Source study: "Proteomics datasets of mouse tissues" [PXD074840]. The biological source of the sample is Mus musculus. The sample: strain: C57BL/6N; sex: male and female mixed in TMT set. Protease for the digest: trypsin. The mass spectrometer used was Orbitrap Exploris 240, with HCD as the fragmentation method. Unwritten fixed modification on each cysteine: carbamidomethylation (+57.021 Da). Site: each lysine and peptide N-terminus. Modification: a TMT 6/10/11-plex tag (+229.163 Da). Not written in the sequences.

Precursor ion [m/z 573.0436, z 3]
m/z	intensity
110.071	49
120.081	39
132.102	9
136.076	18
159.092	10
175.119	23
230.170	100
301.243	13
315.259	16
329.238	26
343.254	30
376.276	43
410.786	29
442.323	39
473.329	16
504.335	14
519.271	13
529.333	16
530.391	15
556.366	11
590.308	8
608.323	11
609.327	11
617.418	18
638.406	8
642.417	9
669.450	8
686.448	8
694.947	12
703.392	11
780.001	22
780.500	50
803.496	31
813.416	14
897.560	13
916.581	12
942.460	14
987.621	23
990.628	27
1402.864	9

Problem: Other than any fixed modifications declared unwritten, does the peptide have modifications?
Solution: No reportable modification.

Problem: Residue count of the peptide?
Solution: 9 residues long.

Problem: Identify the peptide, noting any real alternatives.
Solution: VINLIDSKK
Certainty: 0.99
Runners-up: -

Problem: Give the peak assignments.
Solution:
mz,ion
230.170,tag ion
301.243,a_1
329.238,b_1
376.276,y_1
410.786,y_3++
442.323,b_2
556.366,b_3
638.406,y_7++
669.450,b_4
694.947,y_8++
897.560,b_6

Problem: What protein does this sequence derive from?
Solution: Aldehyde dehydrogenase, dimeric NADP-preferring (Aldh3a1, P47739), residues 294 to 302.

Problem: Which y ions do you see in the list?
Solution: y1, y3, y7 and y8.

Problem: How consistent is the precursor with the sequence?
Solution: Theory gives m/z 573.0445; the error is then -1.6 ppm.